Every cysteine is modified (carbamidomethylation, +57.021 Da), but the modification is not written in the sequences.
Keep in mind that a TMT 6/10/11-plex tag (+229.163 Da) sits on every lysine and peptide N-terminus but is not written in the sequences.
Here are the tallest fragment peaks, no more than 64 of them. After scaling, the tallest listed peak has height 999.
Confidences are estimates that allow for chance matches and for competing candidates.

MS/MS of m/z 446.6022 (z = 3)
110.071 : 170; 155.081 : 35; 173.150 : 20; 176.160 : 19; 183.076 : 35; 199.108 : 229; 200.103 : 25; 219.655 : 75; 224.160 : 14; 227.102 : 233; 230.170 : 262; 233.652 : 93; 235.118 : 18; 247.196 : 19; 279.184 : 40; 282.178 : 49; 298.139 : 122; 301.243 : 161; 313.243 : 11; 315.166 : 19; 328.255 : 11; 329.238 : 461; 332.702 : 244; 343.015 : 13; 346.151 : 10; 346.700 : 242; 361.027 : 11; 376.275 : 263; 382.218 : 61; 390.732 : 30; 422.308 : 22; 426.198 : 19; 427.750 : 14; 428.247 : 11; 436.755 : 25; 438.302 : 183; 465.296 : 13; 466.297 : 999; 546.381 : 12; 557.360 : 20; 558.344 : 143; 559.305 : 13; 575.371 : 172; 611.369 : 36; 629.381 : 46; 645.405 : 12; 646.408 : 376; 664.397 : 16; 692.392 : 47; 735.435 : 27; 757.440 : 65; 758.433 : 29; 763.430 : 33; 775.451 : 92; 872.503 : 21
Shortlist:
#1 VHPEAQAK: very strong, 99%
Modifications: only the fixed ones; Bonds covered: 7 of 7; Protein match: Proteasome activator complex subunit 1 (Psme1, P97371); Taxon: Mus musculus
Assignments:
110.071 : 170 (immonium H); 155.081 : 35 (unassigned); 173.150 : 20 (unassigned); 176.160 : 19 (unassigned); 183.076 : 35 (unassigned); 199.108 : 229 (int. PE-CO); 200.103 : 25 (int. AQ); 219.655 : 75 (unassigned); 224.160 : 14 (y2++); 227.102 : 233 (int. PE); 230.170 : 262 (cleaved tag); 233.652 : 93 (b2++); 235.118 : 18 (int. HP); 247.196 : 19 (unassigned); 279.184 : 40 (unassigned); 282.178 : 49 (b3++); 298.139 : 122 (int. PEA); 301.243 : 161 (a1); 313.243 : 11 (unassigned); 315.166 : 19 (unassigned); 328.255 : 11 (unassigned); 329.238 : 461 (b1); 332.702 : 244 (unassigned); 343.015 : 13 (unassigned); 346.151 : 10 (unassigned); 346.700 : 242 (b4++); 361.027 : 11 (unassigned); 376.275 : 263 (y1); 382.218 : 61 (b5++); 390.732 : 30 (unassigned); 422.308 : 22 (unassigned); 426.198 : 19 (int. PEAQ); 427.750 : 14 (y6-H2O++); 428.247 : 11 (y6-NH3++); 436.755 : 25 (y6++); 438.302 : 183 (a2); 465.296 : 13 (unassigned); 466.297 : 999 (b2); 546.381 : 12 (unassigned); 557.360 : 20 (y3-H2O); 558.344 : 143 (y3-NH3); 559.305 : 13 (unassigned); 575.371 : 172 (y3); 611.369 : 36 (unassigned); 629.381 : 46 (y4-NH3); 645.405 : 12 (unassigned); 646.408 : 376 (y4); 664.397 : 16 (a4); 692.392 : 47 (b4); 735.435 : 27 (a5); 757.440 : 65 (y5-H2O); 758.433 : 29 (unassigned); 763.430 : 33 (b5); 775.451 : 92 (y5); 872.503 : 21 (y6)

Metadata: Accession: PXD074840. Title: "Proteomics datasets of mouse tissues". Organism: Mus musculus. Recorded for this sample: strain: C57BL/6N; sex: male and female mixed in TMT set. The digest was prepared with trypsin. Fragmentation was carried out by HCD, with Orbitrap Exploris 240 as the instrument.